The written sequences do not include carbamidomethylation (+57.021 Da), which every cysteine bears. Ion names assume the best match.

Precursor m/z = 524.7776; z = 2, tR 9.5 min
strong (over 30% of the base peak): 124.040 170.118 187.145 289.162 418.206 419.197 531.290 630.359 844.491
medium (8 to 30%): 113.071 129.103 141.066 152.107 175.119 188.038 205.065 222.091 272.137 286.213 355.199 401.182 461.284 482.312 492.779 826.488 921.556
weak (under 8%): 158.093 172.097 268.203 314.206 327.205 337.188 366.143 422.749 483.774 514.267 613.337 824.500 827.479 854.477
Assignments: 141.066 -> b2-CH4SO | 158.093 -> y1-NH3 | 175.119 -> y1 | 205.065 -> b2 | 272.137 -> y2-NH3 | 286.213 -> int K[hydroxyisobutyryl]V-CO | 289.162 -> y2 | 314.206 -> int K[hydroxyisobutyryl]V | 355.199 -> b3-CH4SO | 401.182 -> b3-H2O | 418.206 -> y3 | 419.197 -> b3 | 422.749 -> y6^2 | 492.779 -> precursor-CH4SO^2 | 514.267 -> y4-NH3 | 531.290 -> y4 | 613.337 -> b5-H2O | 630.359 -> y5 | 826.488 -> y6-H2O | 844.491 -> y6
Peptide call: GM[Oxidation]K[hydroxyisobutyryl]VIENR 90%
Mods: oxidation on M2 and hydroxyisobutyrylation on K3
Theoretical neutral mass: 1047.5383 Da
Bond coverage: 6 of 7
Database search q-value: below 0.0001
Precursor neutral mass: 1047.541 Da
Order taken from the database: G1-M2

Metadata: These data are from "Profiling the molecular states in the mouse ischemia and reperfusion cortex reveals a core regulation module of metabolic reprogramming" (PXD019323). The sample was obtained from Mus musculus. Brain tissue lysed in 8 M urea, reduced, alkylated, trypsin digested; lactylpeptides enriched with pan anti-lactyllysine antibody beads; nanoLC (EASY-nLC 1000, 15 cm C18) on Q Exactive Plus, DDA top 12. Proteolysis was carried out with trypsin. Instrument and fragmentation method: Q Exactive Plus, HCD.